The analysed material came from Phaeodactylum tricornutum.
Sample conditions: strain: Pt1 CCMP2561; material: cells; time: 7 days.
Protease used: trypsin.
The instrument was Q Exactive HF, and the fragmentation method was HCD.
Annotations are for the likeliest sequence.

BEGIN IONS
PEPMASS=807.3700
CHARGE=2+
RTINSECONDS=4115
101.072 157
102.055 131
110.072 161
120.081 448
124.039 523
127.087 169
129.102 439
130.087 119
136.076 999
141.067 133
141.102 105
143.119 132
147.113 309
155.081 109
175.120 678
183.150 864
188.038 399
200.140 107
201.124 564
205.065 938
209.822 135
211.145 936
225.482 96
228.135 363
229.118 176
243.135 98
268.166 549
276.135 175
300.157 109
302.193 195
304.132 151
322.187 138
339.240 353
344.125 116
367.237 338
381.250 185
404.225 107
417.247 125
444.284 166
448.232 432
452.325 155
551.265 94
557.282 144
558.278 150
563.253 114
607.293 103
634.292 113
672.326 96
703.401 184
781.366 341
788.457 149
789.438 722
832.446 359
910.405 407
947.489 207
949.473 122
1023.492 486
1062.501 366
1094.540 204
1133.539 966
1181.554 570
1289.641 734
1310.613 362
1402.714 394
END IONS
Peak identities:
  175.120 y1 +R
  448.232 y3 +IC[+57.0215]
  563.253 y4 +D
  634.292 y5 +A
  781.366 y6 +F
  910.405 y7 +E
  1023.492 y8 +I
  1094.540 y9 +A
  1181.554 y10 +S
  1310.613 y11 +E
  205.065 b2 +GM[+15.9949]
  304.132 b3 +V
  141.067 b2-CH4SO
  276.135 a3
  300.157 int. ADI
  102.055 E immonium
  120.081 F immonium
Top hit: GM[+15.9949]VESAIEFADIC[+57.0215]R [0.99]
Calculated monoisotopic mass: 1612.7225 Da
Matched intensity: 29%
Backbone bonds with an ion: 11 of 13
Apparently also in the isolation window: LPLGVADDESVLGTAR (2+), giving b2 211.145, b4 381.250, y4 404.225, y8 832.446, y10 1062.501, y11 1133.539, y14 1402.714